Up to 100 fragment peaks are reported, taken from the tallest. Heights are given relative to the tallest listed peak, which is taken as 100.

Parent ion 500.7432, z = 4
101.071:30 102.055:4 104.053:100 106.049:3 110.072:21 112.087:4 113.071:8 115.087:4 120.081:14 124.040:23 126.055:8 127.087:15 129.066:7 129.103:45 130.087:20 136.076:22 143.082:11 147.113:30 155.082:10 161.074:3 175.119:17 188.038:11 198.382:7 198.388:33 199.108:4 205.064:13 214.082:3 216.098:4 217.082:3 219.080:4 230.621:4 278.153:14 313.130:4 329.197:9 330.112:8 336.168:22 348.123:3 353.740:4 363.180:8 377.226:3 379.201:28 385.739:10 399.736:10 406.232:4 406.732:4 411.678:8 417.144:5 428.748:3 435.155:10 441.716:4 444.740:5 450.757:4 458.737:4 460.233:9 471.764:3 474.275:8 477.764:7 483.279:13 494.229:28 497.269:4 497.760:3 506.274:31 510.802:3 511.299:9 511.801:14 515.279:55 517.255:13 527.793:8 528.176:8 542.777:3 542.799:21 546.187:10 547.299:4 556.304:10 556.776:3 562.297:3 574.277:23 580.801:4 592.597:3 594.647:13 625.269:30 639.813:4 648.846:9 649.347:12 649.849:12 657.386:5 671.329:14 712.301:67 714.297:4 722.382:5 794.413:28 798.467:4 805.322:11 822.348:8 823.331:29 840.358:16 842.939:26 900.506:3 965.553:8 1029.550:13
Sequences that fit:
- KGRPM[+15.9949]VISSGMQSMDTMK - very high, 99%
Theoretical neutral mass: 1998.9359 Da; Precursor error: +3.9 ppm; Explained intensity: 48%; Source protein: N-acetylneuraminate-9-phosphate synthase (NANS, Q9NR45); Position in protein: 149-166
Interpreted peaks: y1 at 147.11 | y2 at 278.15 | y3 at 379.20 | y4 at 494.23 | y5 at 625.27 | y6 at 712.30 | y7 at 840.36 | b7 at 798.47 | b7²⁺ at 399.74 | b10 at 1029.55 | b10²⁺ at 515.28 | b11²⁺ at 580.80 | y1-H2O at 129.10 | y1-NH3 at 130.09 | y7-H2O at 822.35 | y7-NH3 at 823.33 | y7-H2O²⁺ at 411.68 | b9-H2O²⁺ at 477.76 | b10-CH4SO at 965.55 | b10-H2O²⁺ at 506.27 | internal MDT-H2O at 330.11 | internal MDT at 348.12 | internal SMDT at 435.16 | imm. Q at 101.07 | imm. M at 104.05 | imm. R-NH3 at 112.09

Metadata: Source species: Homo sapiens. Sample conditions: strain: HEK293; material: cells; fraction: 01. Enzymatic digestion was performed using trypsin. Acquired with HCD fragmentation.